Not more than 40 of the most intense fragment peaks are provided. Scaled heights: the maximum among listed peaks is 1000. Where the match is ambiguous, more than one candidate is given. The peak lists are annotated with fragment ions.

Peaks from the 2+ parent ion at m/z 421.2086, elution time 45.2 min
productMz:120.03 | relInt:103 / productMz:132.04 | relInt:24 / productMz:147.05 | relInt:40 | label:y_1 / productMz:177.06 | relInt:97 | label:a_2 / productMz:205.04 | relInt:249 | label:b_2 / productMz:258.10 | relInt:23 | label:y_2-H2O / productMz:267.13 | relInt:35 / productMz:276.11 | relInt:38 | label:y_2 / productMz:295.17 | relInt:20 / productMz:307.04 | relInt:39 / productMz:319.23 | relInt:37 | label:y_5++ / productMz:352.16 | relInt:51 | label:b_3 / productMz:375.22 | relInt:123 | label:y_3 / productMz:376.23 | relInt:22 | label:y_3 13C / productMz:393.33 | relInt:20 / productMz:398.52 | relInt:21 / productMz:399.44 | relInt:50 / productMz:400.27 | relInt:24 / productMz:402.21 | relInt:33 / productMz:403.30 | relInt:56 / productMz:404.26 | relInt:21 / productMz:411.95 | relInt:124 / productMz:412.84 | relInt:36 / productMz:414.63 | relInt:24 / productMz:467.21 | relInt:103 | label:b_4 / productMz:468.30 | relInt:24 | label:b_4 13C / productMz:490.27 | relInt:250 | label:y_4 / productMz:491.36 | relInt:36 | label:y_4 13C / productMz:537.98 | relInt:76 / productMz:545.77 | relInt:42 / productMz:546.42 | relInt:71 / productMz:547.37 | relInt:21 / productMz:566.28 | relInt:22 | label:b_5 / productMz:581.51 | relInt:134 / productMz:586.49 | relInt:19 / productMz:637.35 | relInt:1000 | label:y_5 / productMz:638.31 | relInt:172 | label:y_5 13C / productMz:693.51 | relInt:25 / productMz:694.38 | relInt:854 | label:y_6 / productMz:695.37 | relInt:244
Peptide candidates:
- FGFDVEK - almost certain, 99%
Modified residues: none | Error: +1.0 ppm | Share of listed intensity explained: 71% | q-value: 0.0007 | Protein match: Multiple sugar transport system ATP-binding protein (SAMN02745229_02820, A0A1M5ZY59) | Residues: 349-355 | Residues the ladder does not order: none

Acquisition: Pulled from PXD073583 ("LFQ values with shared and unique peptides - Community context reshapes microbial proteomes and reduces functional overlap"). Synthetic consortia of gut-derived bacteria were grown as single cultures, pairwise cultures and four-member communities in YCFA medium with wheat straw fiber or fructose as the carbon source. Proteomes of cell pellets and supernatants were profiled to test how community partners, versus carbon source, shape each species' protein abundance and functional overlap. The sample: medium: YCFA medium. The sample was digested using trypsin. Fragmentation by CID. Fragment masses are of low resolution, good to about 0.5 m/z.